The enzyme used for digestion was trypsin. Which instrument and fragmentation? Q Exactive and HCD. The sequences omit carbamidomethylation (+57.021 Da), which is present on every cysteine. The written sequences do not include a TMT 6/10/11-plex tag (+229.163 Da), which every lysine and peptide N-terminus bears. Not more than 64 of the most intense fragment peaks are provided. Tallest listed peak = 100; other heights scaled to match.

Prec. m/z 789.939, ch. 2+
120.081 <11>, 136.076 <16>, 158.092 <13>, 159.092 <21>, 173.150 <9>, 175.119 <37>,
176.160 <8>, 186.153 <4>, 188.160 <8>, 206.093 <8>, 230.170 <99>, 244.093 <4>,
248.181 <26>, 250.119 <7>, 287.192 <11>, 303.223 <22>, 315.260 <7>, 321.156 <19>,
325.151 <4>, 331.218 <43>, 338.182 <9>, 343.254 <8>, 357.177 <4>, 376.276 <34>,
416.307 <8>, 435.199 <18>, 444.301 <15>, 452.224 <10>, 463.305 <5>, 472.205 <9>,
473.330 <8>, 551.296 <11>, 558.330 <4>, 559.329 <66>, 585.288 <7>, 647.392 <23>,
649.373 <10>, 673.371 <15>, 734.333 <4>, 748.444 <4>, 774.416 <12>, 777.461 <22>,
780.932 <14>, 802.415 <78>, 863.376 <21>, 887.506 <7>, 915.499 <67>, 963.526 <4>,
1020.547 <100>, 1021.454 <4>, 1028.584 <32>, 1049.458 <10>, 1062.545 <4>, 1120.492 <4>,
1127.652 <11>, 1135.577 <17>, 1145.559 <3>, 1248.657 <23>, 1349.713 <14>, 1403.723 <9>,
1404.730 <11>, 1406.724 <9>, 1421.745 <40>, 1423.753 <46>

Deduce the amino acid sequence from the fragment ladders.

From precursor m/z 789.939 and charge 2+, the neutral mass comes to 1577.863 Da.

y series, C-terminal residue first, counted from water plus a proton (19.018):
y1 175.119: +156.101 = R
y2 338.182: +163.063 = Y
y3 452.224: +114.042 = N
y4 551.296: +99.072 = V
y6 777.461: +226.165 = tentatively L/I + L/I
y? 963.526: +186.065 = a mass that would fit W, or A + D, or E + G
y? 1020.547: +57.021 = G
y? 1135.577: +115.030 = D
y? 1248.657: +113.080 = L/I
Subtract the last y ion from the whole peptide (MH+): 330.21 = T with the terminal +229.16

b ladder, read from the N-terminal end, beginning with a proton (1.007):
b1 331.218: +330.211 = T with the terminal +229.16
b2 444.301: +113.083 = L/I
b3 559.329: +115.028 = D
b? 673.371: +114.042 = tentatively N, or G + G
b? 802.415: +129.044 = E
b? 915.499: +113.084 = L/I
b? 1028.584: +113.085 = L/I
b? 1127.652: +99.068 = V
From the final b ion to the whole peptide (MH+ minus water): 433.21 = a stretch of undetermined residues

Between the cleavages of b 673.371 and y 963.526, by the precursor mass: 57.02 = G

The spectrum matches TLDGGELIVNYR, whose calculated mass is 1577.862 Da. The mass differences alone cannot distinguish L from I.

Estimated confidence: confident, 99%
Interpreted peaks: 136.076 immonium Y, 158.092 y(1)-NH3, 175.119 y(1), 230.170 tag ion, 244.093 internal GGE, 303.223 a(1), 321.156 y(2)-NH3, 331.218 b(1), 338.182 y(2), 357.177 internal GGEL, 416.307 a(2), 435.199 y(3)-NH3, 444.301 b(2), 452.224 y(3), 551.296 y(4), 559.329 b(3), 673.371 b(5), 774.416 a(6), 777.461 y(6), 780.932 precursor-H2O^2, 802.415 b(6), 887.506 a(7), 915.499 b(7), 963.526 y(8), 1020.547 y(9), 1028.584 b(8), 1127.652 b(9), 1135.577 y(10), 1248.657 y(11)